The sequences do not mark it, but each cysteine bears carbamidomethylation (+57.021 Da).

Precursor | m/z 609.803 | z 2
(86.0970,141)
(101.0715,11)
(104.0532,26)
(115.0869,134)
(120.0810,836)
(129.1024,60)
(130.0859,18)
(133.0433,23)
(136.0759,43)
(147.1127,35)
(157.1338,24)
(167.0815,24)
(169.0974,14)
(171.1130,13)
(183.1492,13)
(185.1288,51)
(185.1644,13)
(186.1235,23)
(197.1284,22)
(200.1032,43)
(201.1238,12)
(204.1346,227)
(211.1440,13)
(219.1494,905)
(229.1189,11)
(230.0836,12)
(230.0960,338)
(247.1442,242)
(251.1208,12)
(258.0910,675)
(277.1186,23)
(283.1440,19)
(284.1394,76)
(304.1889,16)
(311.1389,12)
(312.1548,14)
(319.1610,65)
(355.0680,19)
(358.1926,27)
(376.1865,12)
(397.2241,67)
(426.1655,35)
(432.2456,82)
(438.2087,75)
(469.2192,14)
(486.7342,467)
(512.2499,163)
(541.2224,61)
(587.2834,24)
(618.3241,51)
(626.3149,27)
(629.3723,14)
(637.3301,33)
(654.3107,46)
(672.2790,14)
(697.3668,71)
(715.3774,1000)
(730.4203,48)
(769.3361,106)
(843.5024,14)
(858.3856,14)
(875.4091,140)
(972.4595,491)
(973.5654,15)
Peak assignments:
* 86.0970 = L/I immonium
* 120.0810 = F immonium
* 129.1024 = y(1)-H2O
* 130.0859 = y(1)-NH3
* 133.0433 = C(cam) immonium
* 147.1127 = y(1)
* 186.1235 = y(2)-H2O
* 197.1284 = internal VP
* 201.1238 = internal LD-CO
* 204.1346 = y(2)
* 219.1494 = a(2)
* 229.1189 = internal LD
* 230.0960 = internal PC-CO
* 247.1442 = b(2)
* 258.0910 = internal PC
* 284.1394 = internal PW
* 319.1610 = y(3)
* 358.1926 = y(6)++
* 397.2241 = internal PWL
* 432.2456 = y(4)
* 438.2087 = y(7)++
* 486.7342 = y(8)++
* 512.2499 = internal PWLD
* 541.2224 = internal PCPW
* 618.3241 = y(5)
* 654.3107 = internal PCPWL
* 697.3668 = y(6)-H2O
* 715.3774 = y(6)
* 769.3361 = internal PCPWLD
* 858.3856 = y(7)-NH3
* 875.4091 = y(7)
* 972.4595 = y(8)
Call: FVPCPWLDGK, probability 0.99
Calculated monoisotopic mass: 1217.5903 Da
Intensity explained: 89%
Backbone bonds with an ion: 8 of 9
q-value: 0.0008
Organism: Synechocystis sp.
Precursor neutral mass: 1217.591 Da
Residues whose order the peaks leave open: F1-V2

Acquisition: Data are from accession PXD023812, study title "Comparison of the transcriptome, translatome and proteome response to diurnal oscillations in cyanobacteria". The sample originates from Synechocystis sp. PCC 6803 substr. GT-I. Proteins were proteolysed with trypsin. Instrument = Q Exactive HF; fragmentation = HCD.